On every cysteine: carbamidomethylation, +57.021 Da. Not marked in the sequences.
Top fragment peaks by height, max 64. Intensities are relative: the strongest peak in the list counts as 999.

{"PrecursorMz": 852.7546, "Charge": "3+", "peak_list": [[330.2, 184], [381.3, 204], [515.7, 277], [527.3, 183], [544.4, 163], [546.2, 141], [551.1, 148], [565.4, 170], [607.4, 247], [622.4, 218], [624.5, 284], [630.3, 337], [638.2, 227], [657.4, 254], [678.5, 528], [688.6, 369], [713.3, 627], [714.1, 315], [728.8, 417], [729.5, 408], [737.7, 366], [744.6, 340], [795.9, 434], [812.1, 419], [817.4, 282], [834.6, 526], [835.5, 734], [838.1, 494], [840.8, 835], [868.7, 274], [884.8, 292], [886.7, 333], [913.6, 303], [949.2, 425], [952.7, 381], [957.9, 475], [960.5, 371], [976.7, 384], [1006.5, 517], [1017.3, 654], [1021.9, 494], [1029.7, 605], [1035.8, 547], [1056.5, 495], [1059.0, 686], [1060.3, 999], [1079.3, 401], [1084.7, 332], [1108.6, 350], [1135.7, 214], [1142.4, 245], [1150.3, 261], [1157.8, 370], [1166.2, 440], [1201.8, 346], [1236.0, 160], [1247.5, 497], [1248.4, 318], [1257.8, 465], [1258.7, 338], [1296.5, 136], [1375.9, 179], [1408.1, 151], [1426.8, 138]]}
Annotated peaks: {"y9": 1029.7, "y9^2+": 515.7, "y10^2+": 551.1, "y11": 1157.8, "b13^2+": 728.8, "b17^2+": 884.8, "y3-H2O": 381.3, "y5-NH3": 624.5}
Putative peptide: TQYSFSDDQTLLGAPSGFEITIR(+10.01) - 0.60
Observed mass: 2555.242 Da

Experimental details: Sample: Staphylococcus aureus subsp. aureus str. Newman. The sample: strain: Newman; material: cells; medium: chemically defined medium without methionine; treatment: methionine addition after methionine deprivation; dose: 10 mM methionine. The protease used was trypsin. Low-resolution MS/MS; allow 0.5 m/z on fragment masses.